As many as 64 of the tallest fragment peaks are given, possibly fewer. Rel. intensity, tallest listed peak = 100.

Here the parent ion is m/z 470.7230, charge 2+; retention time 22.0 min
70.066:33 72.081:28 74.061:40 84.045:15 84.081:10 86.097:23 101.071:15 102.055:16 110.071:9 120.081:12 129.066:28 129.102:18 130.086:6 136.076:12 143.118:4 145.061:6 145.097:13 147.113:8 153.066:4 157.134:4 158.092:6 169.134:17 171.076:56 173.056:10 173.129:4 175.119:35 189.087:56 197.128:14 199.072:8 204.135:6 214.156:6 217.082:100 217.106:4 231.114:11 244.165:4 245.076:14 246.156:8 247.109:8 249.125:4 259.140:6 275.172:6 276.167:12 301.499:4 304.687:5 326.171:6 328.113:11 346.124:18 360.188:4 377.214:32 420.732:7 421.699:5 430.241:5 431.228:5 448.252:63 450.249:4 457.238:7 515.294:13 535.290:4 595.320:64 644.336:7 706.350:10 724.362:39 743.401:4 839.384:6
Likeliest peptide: TDEFATTR (secure)
Elemental formula: C39H61N11O16
Calculated mass: 939.4298 Da
Error: +1.8 ppm
Matched intensity: 56%
Bonds covered: 7 of 7
Organism: Streptomyces peucetius
Order not fixed by the main ion series: none
Fragment matches:
70.066 33 ?
72.081 28 ?
74.061 40 a1
84.045 15 imm(E-H2O)
84.081 10 ?
86.097 23 ?
101.071 15 ?
102.055 16 imm(E)
110.071 9 ?
120.081 12 imm(F)
129.066 28 ?
129.102 18 ?
130.086 6 ?
136.076 12 ?
143.118 4 ?
145.061 6 ?
145.097 13 ?
147.113 8 ?
153.066 4 ?
157.134 4 ?
158.092 6 y1-NH3
169.134 17 ?
171.076 56 ?
173.056 10 ?
173.129 4 ?
175.119 35 y1
189.087 56 a2
197.128 14 ?
199.072 8 b2-H2O
204.135 6 ?
214.156 6 ?
217.082 100 b2
217.106 4 ?
231.114 11 ?
244.165 4 ?
245.076 14 int. DE
246.156 8 ?
247.109 8 ?
249.125 4 ?
259.140 6 y2-NH3
275.172 6 ?
276.167 12 y2
301.499 4 ?
304.687 5 ?
326.171 6 ?
328.113 11 b3-H2O
346.124 18 b3
360.188 4 y3-NH3
377.214 32 y3
420.732 7 ?
421.699 5 ?
430.241 5 y4-H2O
431.228 5 y4-NH3
448.252 63 y4
450.249 4 ?
457.238 7 ?
515.294 13 ?
535.290 4 ?
595.320 64 y5
644.336 7 ?
706.350 10 y6-H2O
724.362 39 y6
743.401 4 ?
839.384 6 y7

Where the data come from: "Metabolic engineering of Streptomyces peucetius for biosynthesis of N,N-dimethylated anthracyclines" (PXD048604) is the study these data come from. organism=Streptomyces peucetius subsp. caesius. Proteins were digested with trypsin. Instrument and fragmentation method: Q Exactive HF, HCD.